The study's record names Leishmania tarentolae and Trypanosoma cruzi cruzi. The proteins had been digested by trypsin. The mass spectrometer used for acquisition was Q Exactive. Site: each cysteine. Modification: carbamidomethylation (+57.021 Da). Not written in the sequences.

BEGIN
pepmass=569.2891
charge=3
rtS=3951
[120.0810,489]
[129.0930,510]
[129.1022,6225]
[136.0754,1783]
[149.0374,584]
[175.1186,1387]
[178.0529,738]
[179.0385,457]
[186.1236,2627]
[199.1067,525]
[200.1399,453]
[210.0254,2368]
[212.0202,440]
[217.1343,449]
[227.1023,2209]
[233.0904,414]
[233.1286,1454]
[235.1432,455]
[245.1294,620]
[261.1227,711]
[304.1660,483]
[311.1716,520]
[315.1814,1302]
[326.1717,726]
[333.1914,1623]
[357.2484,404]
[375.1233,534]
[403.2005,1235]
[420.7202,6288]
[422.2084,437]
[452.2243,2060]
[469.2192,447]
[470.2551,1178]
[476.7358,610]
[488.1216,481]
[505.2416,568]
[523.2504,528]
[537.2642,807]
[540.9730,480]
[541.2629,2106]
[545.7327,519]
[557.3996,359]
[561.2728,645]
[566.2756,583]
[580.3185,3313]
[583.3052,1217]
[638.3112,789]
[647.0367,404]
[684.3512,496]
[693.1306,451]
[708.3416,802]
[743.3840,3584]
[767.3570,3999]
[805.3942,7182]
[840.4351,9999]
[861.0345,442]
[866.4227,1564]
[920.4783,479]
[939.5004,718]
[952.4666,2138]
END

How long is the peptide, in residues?
The peptide has 14 residues.

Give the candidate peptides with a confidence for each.
[-17.0265]-QAKTEPEVPYKYNR, 99%

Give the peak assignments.
136.08 [imm. Y] | 175.12 [y1] | 199.11 [internal EP-CO] | 200.14 [internal AK] | 227.10 [internal EP] | 233.13 [internal PY-CO] | 261.12 [internal PY] | 311.17 [b3] | 326.17 [internal PEV] | 420.72 [y6^2] | 452.22 [y3] | 470.26 [y7^2] | 523.25 [b5-H2O] | 541.26 [b5] | 580.32 [y4] | 583.31 [y9^2] | 638.31 [b6] | 743.38 [y5] | 767.36 [b7] | 840.44 [y6] | 866.42 [b8] | 939.50 [y7]

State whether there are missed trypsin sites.
2, namely after K3 and K11.

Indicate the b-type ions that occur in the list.
b3, b5, b6, b7 and b8.

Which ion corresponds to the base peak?
Peak m/z 840.4351 -> y6: the last 6 residues (PYKYNR), charge 1+.

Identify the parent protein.
Uncharacterized protein (C4B63_84g174c, A0A2V2UYH1, Trypanosoma cruzi), residues 39 to 52; number of other genes with the same peptide: 1.